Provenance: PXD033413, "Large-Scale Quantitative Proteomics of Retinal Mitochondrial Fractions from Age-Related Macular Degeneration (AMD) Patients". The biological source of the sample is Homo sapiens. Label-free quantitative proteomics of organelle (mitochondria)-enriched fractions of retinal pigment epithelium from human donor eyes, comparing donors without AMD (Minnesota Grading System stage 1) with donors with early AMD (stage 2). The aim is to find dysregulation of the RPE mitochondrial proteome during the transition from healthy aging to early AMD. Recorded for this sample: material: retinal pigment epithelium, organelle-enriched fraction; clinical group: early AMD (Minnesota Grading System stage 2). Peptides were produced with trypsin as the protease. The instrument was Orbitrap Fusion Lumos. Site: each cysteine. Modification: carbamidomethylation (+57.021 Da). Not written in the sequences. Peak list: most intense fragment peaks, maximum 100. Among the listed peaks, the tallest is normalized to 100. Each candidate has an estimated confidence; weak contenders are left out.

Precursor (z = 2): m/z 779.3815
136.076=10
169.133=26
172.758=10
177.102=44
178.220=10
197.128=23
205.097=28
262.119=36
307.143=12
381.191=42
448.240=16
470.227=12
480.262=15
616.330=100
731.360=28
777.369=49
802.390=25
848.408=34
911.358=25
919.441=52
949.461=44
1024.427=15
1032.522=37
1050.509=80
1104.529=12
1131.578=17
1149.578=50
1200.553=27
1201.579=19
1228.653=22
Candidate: GFGFVTFADPASVDK
Conf.: 99%
Modified residues: none
Chemical formula: C73H104N16O22
Theoretical neutral mass: 1556.7511 Da
Error: -1.7 ppm
Share of listed intensity explained: 50%
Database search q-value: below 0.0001
From protein: RNA-binding protein Musashi homolog 2 (MSI2, Q96DH6)
Observed mass: 1556.748 Da
Order not fixed by the main ion series: G1-F2, P10-A11, S12-K15
Peak labels: 177.102 a2 | 205.097 b2 | 262.119 b3 | 448.240 y4 | 470.227 int PASVD | 616.330 y6 | 731.360 y7 | 802.390 y8 | 949.461 y9 | 1050.509 y10 | 1149.578 y11